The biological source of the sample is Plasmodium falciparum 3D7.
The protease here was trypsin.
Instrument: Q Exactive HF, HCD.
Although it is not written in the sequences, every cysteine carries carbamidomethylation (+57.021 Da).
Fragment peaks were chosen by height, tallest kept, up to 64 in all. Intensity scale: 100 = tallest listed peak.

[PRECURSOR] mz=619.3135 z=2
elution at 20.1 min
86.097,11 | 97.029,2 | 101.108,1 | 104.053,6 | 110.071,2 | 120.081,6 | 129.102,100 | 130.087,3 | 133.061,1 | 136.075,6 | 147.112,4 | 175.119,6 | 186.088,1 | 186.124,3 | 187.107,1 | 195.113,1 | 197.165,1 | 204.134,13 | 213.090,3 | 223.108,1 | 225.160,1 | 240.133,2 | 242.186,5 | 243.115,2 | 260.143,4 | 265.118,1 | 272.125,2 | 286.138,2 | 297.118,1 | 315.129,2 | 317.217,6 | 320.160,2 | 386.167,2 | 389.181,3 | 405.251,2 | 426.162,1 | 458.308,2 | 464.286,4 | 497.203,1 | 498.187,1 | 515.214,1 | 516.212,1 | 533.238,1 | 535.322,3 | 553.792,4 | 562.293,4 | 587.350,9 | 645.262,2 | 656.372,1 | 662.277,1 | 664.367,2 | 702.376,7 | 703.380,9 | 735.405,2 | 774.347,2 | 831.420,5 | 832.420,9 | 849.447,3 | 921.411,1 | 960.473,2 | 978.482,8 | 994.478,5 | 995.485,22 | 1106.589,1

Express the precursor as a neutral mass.
Using (m/z − 1.00728) × 2, the mass is 1236.612 Da.

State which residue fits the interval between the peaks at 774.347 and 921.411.
The residue matching the gap of 147.064 is phenylalanine (F), residue mass 147.068.

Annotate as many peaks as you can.
ion	m/z
y1 +K	147.112
y2 +G	204.134
y3 +L	317.217
y4 +F	464.286
y5 +A	535.322
y6 +E	664.367
y7 +A	735.405
y8 +N	849.447
y9 +E	978.482
y10 +K	1106.589
y10++	553.792
b2 +MK	260.143
b3 +E	389.181
b7	774.347
b8 +F	921.411
y1-H2O	129.102
y1-NH3	130.087
y2-H2O	186.124
y2-NH3	187.107
y8-H2O	831.420
y8-NH3	832.420
y9-H2O	960.473
b2-NH3	243.115
internal AEA	272.125
internal ENA-H2O	297.118
internal ENA	315.129
internal NAEA	386.167
imm(L/I)	86.097
imm(K)	101.108
imm(M)	104.053
imm(F)	120.081

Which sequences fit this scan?
MKENAEAFLGK
Estimated confidence: secure
Could also be: none in contention